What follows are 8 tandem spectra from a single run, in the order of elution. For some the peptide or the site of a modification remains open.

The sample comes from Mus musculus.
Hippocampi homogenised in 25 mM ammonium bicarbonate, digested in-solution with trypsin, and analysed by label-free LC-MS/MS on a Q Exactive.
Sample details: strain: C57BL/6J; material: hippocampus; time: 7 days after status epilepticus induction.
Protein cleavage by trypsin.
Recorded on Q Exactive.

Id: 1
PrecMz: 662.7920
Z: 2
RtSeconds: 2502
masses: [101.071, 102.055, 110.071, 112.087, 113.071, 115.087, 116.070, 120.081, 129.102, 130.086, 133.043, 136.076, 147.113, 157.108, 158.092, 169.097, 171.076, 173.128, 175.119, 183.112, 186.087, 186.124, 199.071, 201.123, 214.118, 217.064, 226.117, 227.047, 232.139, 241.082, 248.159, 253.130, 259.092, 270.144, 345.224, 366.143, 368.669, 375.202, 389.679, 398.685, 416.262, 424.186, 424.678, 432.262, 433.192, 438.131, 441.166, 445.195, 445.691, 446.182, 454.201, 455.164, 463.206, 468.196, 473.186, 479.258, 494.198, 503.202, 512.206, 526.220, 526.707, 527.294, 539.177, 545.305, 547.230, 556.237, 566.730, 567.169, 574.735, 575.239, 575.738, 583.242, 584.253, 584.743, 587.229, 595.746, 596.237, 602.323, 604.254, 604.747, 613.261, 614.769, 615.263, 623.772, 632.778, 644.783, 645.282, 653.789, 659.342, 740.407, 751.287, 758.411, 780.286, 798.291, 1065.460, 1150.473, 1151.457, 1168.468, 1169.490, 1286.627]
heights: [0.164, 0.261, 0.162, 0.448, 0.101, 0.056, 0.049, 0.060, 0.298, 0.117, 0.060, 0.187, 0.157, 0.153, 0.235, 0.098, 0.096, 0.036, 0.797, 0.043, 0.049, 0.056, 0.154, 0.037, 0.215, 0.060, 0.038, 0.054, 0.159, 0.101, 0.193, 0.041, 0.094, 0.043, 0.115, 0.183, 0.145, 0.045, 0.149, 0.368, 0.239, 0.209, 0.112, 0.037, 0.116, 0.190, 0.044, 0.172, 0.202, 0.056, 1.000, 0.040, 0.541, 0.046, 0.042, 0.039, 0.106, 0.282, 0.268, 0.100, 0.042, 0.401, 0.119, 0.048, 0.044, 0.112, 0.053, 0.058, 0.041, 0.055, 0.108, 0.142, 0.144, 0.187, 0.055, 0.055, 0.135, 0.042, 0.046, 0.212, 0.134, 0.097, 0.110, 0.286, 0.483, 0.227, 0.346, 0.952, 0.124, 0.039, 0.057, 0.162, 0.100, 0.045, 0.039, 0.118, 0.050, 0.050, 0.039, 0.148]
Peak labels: 175.119 -> y1+ +R, 232.139 -> y2+ +G, 345.224 -> y3+ +L, 416.262 -> y4+ +A, 545.305 -> y5+ +E, 602.323 -> y6+ +G, 659.342 -> y7+ +G, 758.411 -> y8+ +V, 463.206 -> y9++ +E(+37.95), 556.237 -> y11++ +AD, 613.261 -> y12++ +N, 214.118 -> b2+ +VN, 567.169 -> b5+ +ADE(+37.95), 780.286 -> b8+ +VGG, 1150.473 -> b12+, 157.108 -> y1-H2O+, 158.092 -> y1-NH3+, 527.294 -> y5-H2O+, 740.407 -> y8-H2O+, 454.201 -> y9-H2O++, 512.206 -> y10-NH3++, 547.230 -> y11-H2O++, 604.254 -> y12-H2O++, 604.747 -> y12-NH3++, 186.124 -> a2+, 539.177 -> a5+, 653.789 -> p-H2O++, 186.087 -> int. NA, 102.055 -> immonium E, 112.087 -> immonium R-NH3
Possible identities:
#1 VNADEVGGEALGR with a calcium ion in place of two protons (+37.947 Da) (unlocalised) [fairly high]

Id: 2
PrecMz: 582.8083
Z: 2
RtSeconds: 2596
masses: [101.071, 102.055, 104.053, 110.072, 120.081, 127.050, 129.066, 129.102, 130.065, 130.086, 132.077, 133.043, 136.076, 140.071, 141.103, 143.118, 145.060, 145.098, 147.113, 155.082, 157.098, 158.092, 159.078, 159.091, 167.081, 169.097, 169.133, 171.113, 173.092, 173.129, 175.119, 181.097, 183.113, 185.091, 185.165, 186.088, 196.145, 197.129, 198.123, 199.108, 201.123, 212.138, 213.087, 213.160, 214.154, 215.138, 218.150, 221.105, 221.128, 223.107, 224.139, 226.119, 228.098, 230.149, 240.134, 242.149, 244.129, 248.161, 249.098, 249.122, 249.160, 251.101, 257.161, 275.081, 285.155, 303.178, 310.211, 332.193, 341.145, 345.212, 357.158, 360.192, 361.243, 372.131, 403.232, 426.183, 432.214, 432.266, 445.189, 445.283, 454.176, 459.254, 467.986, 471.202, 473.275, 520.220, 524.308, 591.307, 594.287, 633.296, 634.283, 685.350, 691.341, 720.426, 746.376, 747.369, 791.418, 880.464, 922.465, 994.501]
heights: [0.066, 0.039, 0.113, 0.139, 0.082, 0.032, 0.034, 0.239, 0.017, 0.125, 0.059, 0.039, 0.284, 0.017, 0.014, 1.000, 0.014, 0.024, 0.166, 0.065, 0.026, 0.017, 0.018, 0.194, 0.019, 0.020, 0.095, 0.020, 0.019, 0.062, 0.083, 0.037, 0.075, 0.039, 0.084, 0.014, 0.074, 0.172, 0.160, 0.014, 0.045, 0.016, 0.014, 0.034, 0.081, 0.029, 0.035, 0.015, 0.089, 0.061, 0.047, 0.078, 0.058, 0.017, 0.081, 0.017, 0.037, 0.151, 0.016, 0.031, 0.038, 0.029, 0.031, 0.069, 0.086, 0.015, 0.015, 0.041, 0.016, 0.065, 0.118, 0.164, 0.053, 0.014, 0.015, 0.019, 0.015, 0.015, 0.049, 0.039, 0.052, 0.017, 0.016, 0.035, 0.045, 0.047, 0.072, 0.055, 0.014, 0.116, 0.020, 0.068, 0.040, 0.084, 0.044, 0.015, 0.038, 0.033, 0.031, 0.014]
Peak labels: 147.113 -> y1+ +K, 248.161 -> y2+ +T, 361.243 -> y3+ +I, 524.308 -> y4+ +Y, 720.426 -> y6+ +PV, 880.464 -> y7+ +C(+57.02), 994.501 -> y8+ +N, 171.113 -> b1+ +(+57.02)-I, 285.155 -> b2+ +N, 445.189 -> b3+ +C(+57.02), 129.102 -> y1-H2O+, 130.086 -> y1-NH3+, 230.149 -> y2-H2O+, 432.214 -> y7-NH3++, 143.118 -> a1+, 257.161 -> a2+, 357.158 -> int. C(+57.02)PV, 360.192 -> int. PVY, 372.131 -> int. NC(+57.02)P, 471.202 -> int. NC(+57.02)PV, 473.275 -> int. PVYI, 520.220 -> int. C(+57.02)PVY, 133.043 -> immonium C(cam), 136.076 -> immonium Y
Possible identities:
#1 (+57.02)-INC(+57.02)PVYITK [fairly high]
Theoretical neutral mass: 1163.6009 Da
Precursor error: +1.0 ppm
Bond coverage: 7 of 8
Taxon: Mus musculus

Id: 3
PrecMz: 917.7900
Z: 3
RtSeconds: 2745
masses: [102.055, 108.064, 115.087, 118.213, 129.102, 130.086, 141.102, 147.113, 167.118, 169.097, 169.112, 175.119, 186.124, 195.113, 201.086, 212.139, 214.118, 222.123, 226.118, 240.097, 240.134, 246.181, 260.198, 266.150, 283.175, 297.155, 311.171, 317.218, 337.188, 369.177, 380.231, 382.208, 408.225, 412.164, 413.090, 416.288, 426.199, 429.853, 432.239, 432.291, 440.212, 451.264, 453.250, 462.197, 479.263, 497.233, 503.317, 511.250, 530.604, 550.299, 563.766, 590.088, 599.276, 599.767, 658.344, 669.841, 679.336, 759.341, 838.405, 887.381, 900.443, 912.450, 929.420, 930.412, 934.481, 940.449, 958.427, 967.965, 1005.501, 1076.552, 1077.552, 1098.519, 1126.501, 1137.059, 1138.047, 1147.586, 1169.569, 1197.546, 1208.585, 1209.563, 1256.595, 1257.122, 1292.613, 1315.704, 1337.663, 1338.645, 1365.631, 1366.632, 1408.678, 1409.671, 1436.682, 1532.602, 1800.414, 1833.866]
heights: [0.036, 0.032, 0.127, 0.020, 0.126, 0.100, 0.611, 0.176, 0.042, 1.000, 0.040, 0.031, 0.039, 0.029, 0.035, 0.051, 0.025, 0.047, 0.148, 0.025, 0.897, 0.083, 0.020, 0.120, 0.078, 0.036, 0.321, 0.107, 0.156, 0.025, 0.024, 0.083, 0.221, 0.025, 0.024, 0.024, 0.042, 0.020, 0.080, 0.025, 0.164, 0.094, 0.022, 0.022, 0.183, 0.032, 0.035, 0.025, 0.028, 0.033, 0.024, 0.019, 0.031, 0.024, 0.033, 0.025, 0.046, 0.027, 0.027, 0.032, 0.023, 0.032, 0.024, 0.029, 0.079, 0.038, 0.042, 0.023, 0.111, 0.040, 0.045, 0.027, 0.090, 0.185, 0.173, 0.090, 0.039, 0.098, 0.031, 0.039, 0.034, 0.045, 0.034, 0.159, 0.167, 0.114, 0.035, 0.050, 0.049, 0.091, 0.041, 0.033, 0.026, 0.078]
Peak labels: 147.113 -> y1+ +K, 246.181 -> y2+ +V, 317.218 -> y3+ +A, 416.288 -> y4+ +V, 503.317 -> y5+ +S, 934.481 -> y9+, 1005.501 -> y10+ +A, 1076.552 -> y11+ +A, 1147.586 -> y12+ +A, 1315.704 -> y14+ +PA, 658.344 -> y14++, 1833.866 -> y19+, 1137.059 -> y24++, 1256.595 -> y27++ +PAA, 169.097 -> b2+ +AP, 240.134 -> b3+ +A, 337.188 -> b4+ +P, 408.225 -> b5+ +A, 479.263 -> b6+ +A, 1365.631 -> b15+, 1436.682 -> b16+ +A, 129.102 -> y1-H2O+, 130.086 -> y1-NH3+, 222.123 -> b3-H2O+, 900.443 -> b11-H2O+, 141.102 -> a2+, 212.139 -> a3+, 380.231 -> a5+, 451.264 -> a6+, 1408.678 -> a16+, 201.086 -> int. AE, 214.118 -> int. AAA, 226.118 -> int. PQ, 266.150 -> int. PAP, 297.155 -> int. PQA, 311.171 -> int. APAA, 369.177 -> int. AAEP, 382.208 -> int. PAAAA, 426.199 -> int. AEPQ, 440.212 -> int. PAAAE, 102.055 -> immonium E, 1077.552 -> y11+ isotope, 1366.632 -> b15+ isotope
Possible identities:
#1 APAPAAPAAAEPQAEAPAAAASSEQSVAVK plus a sodium ion in place of a proton (+21.982 Da), site not determined [fairly high]
Taxon: Mus musculus

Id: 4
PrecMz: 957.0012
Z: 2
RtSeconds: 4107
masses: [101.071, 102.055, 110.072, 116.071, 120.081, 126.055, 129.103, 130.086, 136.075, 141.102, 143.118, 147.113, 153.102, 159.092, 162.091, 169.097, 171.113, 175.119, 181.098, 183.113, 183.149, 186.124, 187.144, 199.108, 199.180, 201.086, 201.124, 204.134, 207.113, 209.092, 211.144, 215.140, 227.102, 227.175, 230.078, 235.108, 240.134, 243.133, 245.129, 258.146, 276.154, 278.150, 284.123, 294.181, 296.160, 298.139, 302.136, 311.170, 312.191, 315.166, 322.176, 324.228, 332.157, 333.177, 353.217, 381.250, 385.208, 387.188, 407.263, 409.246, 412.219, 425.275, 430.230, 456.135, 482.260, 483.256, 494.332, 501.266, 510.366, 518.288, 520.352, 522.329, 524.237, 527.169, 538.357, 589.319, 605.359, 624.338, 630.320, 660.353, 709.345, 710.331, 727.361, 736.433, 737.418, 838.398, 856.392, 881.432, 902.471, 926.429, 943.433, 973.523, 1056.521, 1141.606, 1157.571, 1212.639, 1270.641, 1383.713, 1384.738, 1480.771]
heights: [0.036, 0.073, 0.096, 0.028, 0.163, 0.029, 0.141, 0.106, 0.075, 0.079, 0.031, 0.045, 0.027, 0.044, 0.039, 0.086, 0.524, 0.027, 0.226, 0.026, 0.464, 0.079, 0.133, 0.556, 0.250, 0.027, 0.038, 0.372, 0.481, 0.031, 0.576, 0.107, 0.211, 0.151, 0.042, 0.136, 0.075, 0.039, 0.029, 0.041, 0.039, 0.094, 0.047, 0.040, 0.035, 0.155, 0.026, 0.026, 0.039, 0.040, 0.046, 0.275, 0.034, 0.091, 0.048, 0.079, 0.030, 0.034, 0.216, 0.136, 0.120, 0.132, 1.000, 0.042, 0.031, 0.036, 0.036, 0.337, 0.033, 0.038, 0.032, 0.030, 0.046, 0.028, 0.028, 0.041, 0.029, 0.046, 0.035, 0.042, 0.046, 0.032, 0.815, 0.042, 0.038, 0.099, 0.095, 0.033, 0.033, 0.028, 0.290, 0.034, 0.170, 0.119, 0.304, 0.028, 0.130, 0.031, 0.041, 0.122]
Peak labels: 147.113 -> y1+ +K, 204.134 -> y2+ +G, 333.177 -> y3+ +E, 430.230 -> y4+ +P, 501.266 -> y5+ +A, 727.361 -> y7+ +PE, 856.392 -> y8+ +E, 943.433 -> y9+ +S, 1056.521 -> y10+ +L, 1157.571 -> y11+ +T, 1270.641 -> y12+ +L, 1480.771 -> y14+ +PL, 235.108 -> b2+ +SF, 332.157 -> b3+ +P, 129.103 -> y1-H2O+, 130.086 -> y1-NH3+, 186.124 -> y2-H2O+, 315.166 -> y3-H2O+, 412.219 -> y4-H2O+, 483.256 -> y5-H2O+, 709.345 -> y7-H2O+, 710.331 -> y7-NH3+, 838.398 -> y8-H2O+, 207.113 -> a2+, 141.102 -> int. AP-CO, 169.097 -> int. AP, 171.113 -> int. PT-CO, 181.098 -> int. PT-H2O, 183.113 -> int. LS-H2O, 183.149 -> int. PL-CO, 187.144 -> int. LT-CO, 199.108 -> int. PT, 199.180 -> int. LL-CO, 201.086 -> int. EA, 201.124 -> int. LS, 209.092 -> int. EP-H2O, 211.144 -> int. PL, 215.140 -> int. LT, 227.102 -> int. EP, 227.175 -> int. LL, 245.129 -> int. FP, 278.150 -> int. PTP-H2O, 284.123 -> int. PEG, 294.181 -> int. TPL-H2O, 296.160 -> int. PTP, 298.139 -> int. PEA, 312.191 -> int. TPL, 324.228 -> int. PLL, 409.246 -> int. PTPL, 425.275 -> int. TPLL, 522.329 -> int. PTPLL, 524.237 -> int. PEAPE, 538.357 -> int. PLLTL, 102.055 -> immonium E, 120.081 -> immonium F
Possible identities:
#1 SFPTPLLTLSEPEAPEGK [high]
Theoretical neutral mass: 1911.9830 Da
Precursor error: +2.6 ppm
Bond coverage: 14 of 17
Taxon: Mus musculus
Peptide ends: one end was not made by the enzyme

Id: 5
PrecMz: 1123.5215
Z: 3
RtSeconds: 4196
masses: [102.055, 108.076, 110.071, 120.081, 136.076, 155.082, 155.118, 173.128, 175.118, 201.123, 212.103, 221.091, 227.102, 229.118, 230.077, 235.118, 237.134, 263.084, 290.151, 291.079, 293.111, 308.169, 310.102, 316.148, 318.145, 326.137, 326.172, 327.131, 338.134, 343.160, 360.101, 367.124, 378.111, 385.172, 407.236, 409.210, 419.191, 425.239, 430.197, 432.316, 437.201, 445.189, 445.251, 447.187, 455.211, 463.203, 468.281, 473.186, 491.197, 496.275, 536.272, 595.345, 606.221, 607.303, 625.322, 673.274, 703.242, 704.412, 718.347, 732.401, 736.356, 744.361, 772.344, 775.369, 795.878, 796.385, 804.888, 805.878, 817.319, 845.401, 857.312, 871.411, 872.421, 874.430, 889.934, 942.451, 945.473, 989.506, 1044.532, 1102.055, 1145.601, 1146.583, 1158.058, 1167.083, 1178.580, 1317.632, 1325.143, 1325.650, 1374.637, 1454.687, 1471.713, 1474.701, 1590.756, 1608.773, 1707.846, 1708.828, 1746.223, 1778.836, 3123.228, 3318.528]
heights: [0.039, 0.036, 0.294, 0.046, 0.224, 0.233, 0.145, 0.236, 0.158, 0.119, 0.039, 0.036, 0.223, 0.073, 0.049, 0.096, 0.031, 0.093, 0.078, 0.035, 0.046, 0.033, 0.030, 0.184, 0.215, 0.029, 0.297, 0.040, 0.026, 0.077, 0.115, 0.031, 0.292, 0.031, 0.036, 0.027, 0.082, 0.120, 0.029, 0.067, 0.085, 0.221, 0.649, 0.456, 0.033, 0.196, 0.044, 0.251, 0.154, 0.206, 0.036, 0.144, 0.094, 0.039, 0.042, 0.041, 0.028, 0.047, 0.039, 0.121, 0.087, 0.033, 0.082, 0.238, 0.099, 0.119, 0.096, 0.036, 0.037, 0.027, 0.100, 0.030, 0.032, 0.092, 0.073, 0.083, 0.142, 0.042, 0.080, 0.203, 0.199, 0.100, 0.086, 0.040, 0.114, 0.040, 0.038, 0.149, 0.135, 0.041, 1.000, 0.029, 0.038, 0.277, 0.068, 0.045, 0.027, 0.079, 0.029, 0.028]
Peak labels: 175.118 -> y1+ +R, 445.251 -> y4+ +GNV, 718.347 -> y7+ +GTD, 775.369 -> y8+ +G, 874.430 -> y9+ +V, 945.473 -> y10+ +A, 1044.532 -> y11+ +V, 1145.601 -> y12+ +T, 1317.632 -> y14+ +GD, 1374.637 -> y15+ +G, 1471.713 -> y16+ +P, 736.356 -> y16++, 1608.773 -> y17+ +H, 804.888 -> y17++, 1707.846 -> y18+ +V, 889.934 -> y19++ +A, 1102.055 -> y23++, 1325.143 -> y27++, 291.079 -> b2+ +C(+39.99)F, 378.111 -> b3+ +S, 491.197 -> b4+ +I, 606.221 -> b5+ +D, 817.319 -> b7+ +NP, 1454.687 -> y16-NH3+, 1590.756 -> y17-H2O+, 795.878 -> y17-H2O++, 796.385 -> y17-NH3++, 1158.058 -> y24-NH3++, 360.101 -> b3-H2O+, 473.186 -> b4-H2O+, 703.242 -> b6-NH3+, 857.312 -> b8-NH3+, 263.084 -> a2+, 463.203 -> a4+, 155.082 -> int. PG, 173.128 -> int. SI-CO, 201.123 -> int. SI, 212.103 -> int. NP, 221.091 -> int. GY, 227.102 -> int. EP, 229.118 -> int. ID, 230.077 -> int. DN, 235.118 -> int. HP, 237.134 -> int. VH, 293.111 -> int. YE, 308.169 -> int. AVH, 316.148 -> int. SID, 318.145 -> int. PGY, 326.172 -> int. PEV, 327.131 -> int. DNP, 343.160 -> int. IDN, 407.236 -> int. VAVH, 425.239 -> int. PEVV, 447.187 -> int. PGYE, 455.211 -> int. EPEV, 496.275 -> int. PEVVA, 595.345 -> int. PEVVAV, 102.055 -> immonium E, 110.071 -> immonium H, 120.081 -> immonium F, 136.076 -> immonium Y
Possible identities:
#1 C(+39.99)FSIDNPGYEPEVVAVHPGGDTVAVGGTDGNVR [medium]

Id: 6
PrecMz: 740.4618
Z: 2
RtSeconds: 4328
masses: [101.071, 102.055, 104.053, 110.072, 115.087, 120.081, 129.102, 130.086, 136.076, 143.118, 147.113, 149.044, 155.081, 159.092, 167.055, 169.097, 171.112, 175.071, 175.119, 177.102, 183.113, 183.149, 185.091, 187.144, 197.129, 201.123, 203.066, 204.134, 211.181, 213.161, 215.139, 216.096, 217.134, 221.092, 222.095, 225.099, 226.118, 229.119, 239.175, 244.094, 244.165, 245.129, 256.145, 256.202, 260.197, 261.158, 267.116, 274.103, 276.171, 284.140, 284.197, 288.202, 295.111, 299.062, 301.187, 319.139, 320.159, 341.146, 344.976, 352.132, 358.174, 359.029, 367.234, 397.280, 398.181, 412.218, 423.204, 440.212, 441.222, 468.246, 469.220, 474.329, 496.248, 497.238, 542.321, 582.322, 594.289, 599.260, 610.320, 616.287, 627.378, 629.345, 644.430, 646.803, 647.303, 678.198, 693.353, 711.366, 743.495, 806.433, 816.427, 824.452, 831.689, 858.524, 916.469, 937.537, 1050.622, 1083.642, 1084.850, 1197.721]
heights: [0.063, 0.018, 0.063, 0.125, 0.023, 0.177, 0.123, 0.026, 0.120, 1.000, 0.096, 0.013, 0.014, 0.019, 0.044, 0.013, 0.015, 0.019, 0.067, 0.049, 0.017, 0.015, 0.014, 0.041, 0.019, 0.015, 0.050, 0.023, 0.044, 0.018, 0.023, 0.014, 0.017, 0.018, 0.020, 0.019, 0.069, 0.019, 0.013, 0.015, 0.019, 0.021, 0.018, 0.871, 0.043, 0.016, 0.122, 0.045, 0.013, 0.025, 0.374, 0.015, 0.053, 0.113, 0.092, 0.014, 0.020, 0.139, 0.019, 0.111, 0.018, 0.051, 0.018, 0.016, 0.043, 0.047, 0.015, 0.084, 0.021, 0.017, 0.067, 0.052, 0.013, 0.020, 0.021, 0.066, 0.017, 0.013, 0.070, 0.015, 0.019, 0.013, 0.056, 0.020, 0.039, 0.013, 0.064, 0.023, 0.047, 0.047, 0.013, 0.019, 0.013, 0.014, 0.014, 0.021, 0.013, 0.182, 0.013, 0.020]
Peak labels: 147.113 -> y1+ +K, 260.197 -> y2+ +L, 474.329 -> y4+ +TI, 644.430 -> y6+ +GL, 743.495 -> y7+ +V, 858.524 -> y8+ +D, 1083.642 -> y10+ +PQ, 542.321 -> y10++, 171.112 -> b1+ +(+57.02)-I, 284.197 -> b2+ +I, 397.280 -> b3+ +I, 129.102 -> y1-H2O+, 130.086 -> y1-NH3+, 143.118 -> a1+, 256.202 -> a2+, 187.144 -> int. LT-CO, 197.129 -> int. LT-H2O, 215.139 -> int. LT, 216.096 -> int. QD-CO, 226.118 -> int. PQ, 244.094 -> int. QD, 341.146 -> int. PQD, 440.212 -> int. PQDV, 497.238 -> int. PQDVG, 610.320 -> int. PQDVGL, 101.071 -> immonium Q
Possible identities:
#1 (+57.02)-IIIPQDVGLTILK [fairly high]
Theoretical neutral mass: 1478.9072 Da
Precursor error: +1.2 ppm
Bond coverage: 9 of 12
Taxon: Mus musculus

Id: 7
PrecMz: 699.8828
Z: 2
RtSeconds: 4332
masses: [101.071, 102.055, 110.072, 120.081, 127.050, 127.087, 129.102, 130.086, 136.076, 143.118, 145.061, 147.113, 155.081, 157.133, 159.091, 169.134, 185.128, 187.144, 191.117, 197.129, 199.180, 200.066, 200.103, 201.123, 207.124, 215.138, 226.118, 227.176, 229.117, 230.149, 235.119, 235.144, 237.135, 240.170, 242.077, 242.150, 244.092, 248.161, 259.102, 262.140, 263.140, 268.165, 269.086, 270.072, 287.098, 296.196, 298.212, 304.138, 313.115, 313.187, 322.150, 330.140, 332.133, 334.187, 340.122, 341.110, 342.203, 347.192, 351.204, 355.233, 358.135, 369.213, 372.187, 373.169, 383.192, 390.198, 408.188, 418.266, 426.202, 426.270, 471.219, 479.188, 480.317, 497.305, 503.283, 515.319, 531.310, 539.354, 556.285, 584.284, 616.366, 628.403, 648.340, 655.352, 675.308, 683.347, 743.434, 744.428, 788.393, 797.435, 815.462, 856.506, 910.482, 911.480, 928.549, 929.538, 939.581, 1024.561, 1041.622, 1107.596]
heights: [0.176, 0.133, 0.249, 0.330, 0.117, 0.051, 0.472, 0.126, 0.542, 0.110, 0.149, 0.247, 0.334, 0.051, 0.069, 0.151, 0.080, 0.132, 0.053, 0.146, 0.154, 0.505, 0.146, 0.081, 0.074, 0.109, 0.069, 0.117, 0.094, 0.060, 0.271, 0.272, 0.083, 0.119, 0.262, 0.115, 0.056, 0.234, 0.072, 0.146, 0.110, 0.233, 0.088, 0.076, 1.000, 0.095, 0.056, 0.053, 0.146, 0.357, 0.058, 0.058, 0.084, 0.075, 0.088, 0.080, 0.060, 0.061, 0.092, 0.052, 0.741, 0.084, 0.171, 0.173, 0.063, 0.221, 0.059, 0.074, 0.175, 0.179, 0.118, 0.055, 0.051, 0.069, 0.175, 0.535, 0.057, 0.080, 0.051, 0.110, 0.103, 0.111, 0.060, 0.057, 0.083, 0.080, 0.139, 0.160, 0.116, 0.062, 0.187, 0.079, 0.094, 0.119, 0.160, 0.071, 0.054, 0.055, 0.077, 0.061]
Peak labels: 147.113 -> y1+ +K, 262.140 -> y2+ +D, 390.198 -> y3+ +Q, 503.283 -> y4+ +I, 616.366 -> y5+ +L, 744.428 -> y6+ +Q, 815.462 -> y7+ +A, 928.549 -> y8+ +L, 1041.622 -> y9+ +L, 287.098 -> b2+ +(+57.02)-DN, 358.135 -> b3+ +A, 471.219 -> b4+ +L, 129.102 -> y1-H2O+, 130.086 -> y1-NH3+, 372.187 -> y3-H2O+, 373.169 -> y3-NH3+, 269.086 -> b2-H2O+, 270.072 -> b2-NH3+, 340.122 -> b3-H2O+, 341.110 -> b3-NH3+, 145.061 -> a1+, 259.102 -> a2+, 330.140 -> a3+, 298.212 -> int. ALL, 313.187 -> int. LAQ, 355.233 -> int. QLI, 426.270 -> int. LLAQ, 101.071 -> immonium Q
Possible identities:
#1 (+57.02)-DNALLAQLIQDK [low]

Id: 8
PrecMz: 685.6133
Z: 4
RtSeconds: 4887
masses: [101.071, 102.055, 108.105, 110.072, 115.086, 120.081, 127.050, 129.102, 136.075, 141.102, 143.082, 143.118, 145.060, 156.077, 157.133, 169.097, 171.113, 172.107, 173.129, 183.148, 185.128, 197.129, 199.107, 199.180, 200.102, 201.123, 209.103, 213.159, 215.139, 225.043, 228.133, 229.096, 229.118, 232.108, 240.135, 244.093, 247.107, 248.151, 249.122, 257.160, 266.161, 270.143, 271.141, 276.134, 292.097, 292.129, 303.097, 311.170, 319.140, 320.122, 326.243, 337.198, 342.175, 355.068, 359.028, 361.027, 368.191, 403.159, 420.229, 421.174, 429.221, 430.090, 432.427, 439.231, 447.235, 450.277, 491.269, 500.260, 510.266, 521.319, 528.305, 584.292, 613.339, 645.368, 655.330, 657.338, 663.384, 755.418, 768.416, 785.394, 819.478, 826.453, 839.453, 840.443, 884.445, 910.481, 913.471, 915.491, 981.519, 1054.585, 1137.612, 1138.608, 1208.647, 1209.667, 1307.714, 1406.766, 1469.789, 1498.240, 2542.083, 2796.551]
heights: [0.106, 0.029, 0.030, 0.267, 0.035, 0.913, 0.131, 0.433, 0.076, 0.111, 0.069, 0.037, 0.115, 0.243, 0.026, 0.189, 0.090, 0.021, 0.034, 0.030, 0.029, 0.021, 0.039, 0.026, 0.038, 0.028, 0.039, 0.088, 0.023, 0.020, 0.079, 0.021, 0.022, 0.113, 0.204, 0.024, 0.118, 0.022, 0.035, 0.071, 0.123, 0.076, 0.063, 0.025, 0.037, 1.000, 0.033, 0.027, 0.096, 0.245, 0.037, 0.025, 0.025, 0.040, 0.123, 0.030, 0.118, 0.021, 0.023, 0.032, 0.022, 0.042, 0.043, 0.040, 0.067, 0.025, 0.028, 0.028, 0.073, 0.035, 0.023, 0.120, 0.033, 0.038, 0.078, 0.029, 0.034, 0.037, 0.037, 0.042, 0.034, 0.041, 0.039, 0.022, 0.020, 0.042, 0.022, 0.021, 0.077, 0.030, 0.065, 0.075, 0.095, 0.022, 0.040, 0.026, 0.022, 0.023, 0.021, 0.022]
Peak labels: 156.077 -> y1+ +H, 319.140 -> y2+ +Y, 447.235 -> y3+ +K, 584.292 -> y4+ +H, 655.330 -> y5+ +A, 768.416 -> y6+ +L, 839.453 -> y7+ +A, 420.229 -> y7++, 910.481 -> y8+ +A, 981.519 -> y9+ +A, 491.269 -> y9++, 1137.612 -> y11+ +GV, 1208.647 -> y12+ +A, 1307.714 -> y13+ +V, 1406.766 -> y14+ +V, 320.122 -> b2+ +(+57.02)-DF, 421.174 -> b3+ +T, 915.491 -> b18++, 429.221 -> y3-H2O+, 403.159 -> b3-H2O+, 1138.608 -> b23-NH3++, 145.060 -> a1+, 292.129 -> a2+, 115.086 -> int. AA-CO, 141.102 -> int. PA-CO, 143.082 -> int. AA, 143.118 -> int. VA-CO, 157.133 -> int. AL-CO, 169.097 -> int. PA, 171.113 -> int. VA, 172.107 -> int. AQ-CO, 185.128 -> int. AL, 199.107 -> int. TP, 200.102 -> int. AQ, 209.103 -> int. AH, 228.133 -> int. VAG, 240.135 -> int. PAA, 249.122 -> int. FT, 257.160 -> int. QK, 266.161 -> int. HK, 270.143 -> int. TPA, 271.141 -> int. AAQ, 276.134 -> int. FQ, 337.198 -> int. AHK, 342.175 -> int. AAQA, 368.191 -> int. PAAQ, 439.231 -> int. PAAQA, 500.260 -> int. AHKY, 510.266 -> int. PAAQAA, 101.071 -> immonium Q, 110.072 -> immonium H, 120.081 -> immonium F, 136.075 -> immonium Y
Possible identities:
#1 (+57.02)-DFTPAAQAAFQKVVAGVAAALAHKYH [medium]